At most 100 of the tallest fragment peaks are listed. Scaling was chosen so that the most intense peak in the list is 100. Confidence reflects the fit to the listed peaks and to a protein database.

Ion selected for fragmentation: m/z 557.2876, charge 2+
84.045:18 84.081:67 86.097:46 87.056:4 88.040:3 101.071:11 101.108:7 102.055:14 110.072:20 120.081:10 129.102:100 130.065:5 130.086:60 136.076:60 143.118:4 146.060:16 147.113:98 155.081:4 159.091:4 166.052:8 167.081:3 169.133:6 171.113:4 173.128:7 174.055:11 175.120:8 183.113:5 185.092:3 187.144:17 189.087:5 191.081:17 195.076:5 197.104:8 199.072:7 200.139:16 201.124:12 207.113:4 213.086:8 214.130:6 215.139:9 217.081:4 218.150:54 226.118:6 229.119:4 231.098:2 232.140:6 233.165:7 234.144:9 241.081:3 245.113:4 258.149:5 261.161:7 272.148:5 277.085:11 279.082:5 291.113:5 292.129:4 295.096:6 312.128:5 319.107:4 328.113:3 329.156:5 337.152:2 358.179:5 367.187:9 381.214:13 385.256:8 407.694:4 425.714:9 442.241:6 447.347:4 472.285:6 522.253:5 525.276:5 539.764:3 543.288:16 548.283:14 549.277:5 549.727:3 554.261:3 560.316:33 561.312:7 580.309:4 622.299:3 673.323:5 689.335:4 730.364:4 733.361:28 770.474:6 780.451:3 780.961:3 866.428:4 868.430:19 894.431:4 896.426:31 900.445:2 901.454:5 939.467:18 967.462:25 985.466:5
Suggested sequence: GRDLTW[+3.9949]YAK - high
Formula: C50H76N14O15; Monoisotopic mass: 1112.5615 Da; Mass error: -0.7 ppm; Explained intensity: 65%; Taxon: Homo sapiens; Precursor neutral mass: 1112.561 Da; Order not shown by the fragments: G1-R2
Assigned peaks: 129.102 = y1-18 | 147.113 = y1 | 84.081 = imm(K-17) | 130.086 = y1-17 | 136.076 = imm(Y) | 218.150 = y2 | 86.097 = imm(L/I) | 896.426 = b7 | 733.361 = b6 | 967.462 = b8 | 868.430 = a7 | 939.467 = a8 | 187.144 = int(LT-28) | 200.139 = y2-18 | 543.288 = b5 | 548.283 = precursor-18^2+ | 381.214 = y3 | 201.124 = y2-17 | 367.187 = b6^2+ | 215.139 = int(LT) | 197.104 = b2-17 | 101.108 = imm(K) | 442.241 = b4 | 214.130 = b2 | 358.179 = b6-18^2+ | 329.156 = b3 | 272.148 = b5^2+ | 525.276 = b5-18 | 312.128 = b3-17 | 292.129 = int(TW[+3.9949]) | 229.119 = int(DL) | 159.091 = imm(W) | 554.261 = y4-17 | 88.040 = imm(D) | 900.445 = y7

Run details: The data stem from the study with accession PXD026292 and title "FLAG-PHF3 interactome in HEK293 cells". Sample from Homo sapiens. The sample: strain: HEK293T; material: cells (anti-FLAG immunoprecipitate); time: 48 h after transfection. Proteins were proteolysed with trypsin. Peptides were fragmented with HCD and the spectra were recorded on Q Exactive.